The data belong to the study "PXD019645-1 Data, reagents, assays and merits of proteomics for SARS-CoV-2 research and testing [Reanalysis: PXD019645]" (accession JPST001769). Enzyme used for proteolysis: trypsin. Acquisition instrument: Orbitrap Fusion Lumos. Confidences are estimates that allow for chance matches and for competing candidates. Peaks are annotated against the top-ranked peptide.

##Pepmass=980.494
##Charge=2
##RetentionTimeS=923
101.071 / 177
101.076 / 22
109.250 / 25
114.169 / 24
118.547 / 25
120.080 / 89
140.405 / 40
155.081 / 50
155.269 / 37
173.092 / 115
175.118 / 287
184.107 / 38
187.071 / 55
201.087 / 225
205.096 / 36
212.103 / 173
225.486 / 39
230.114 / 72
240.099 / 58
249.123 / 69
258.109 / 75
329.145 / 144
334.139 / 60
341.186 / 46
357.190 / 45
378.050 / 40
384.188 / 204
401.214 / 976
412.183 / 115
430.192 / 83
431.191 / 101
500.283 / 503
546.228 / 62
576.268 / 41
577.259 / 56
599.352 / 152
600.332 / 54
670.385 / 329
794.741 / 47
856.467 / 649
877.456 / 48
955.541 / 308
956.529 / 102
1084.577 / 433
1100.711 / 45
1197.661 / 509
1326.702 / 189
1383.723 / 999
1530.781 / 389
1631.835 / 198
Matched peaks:
ion	m/z
y1 +R	175.118
y3 +PE	401.214
y4 +V	500.283
y5 +V	599.352
y6 +A	670.385
y7 +W	856.467
y8 +V	955.541
y9 +E	1084.577
y10 +L	1197.661
y11 +E	1326.702
y12 +G	1383.723
y13 +F	1530.781
y14 +T	1631.835
b2 +AE	201.087
b3 +Q	329.145
b4 +T	430.192
b5 +F	577.259
y3-17	384.188
b4-18	412.183
a2	173.092
int GE	187.071
int FG	205.096
int QT-18	212.103
int QT	230.114
int EQ-18	240.099
int TF	249.123
int EQ	258.109
int FGE	334.139
int VWA	357.190
Imm-Q	101.071
Imm-F	120.080
Best hit: AEQTFGELEVWAVVPER [very high, 99%]
PTMs: none
Chemical formula: C89H134N22O28
Intensity explained: 90%
Bonds covered: 14 of 16
Neutral mass: 1958.973 Da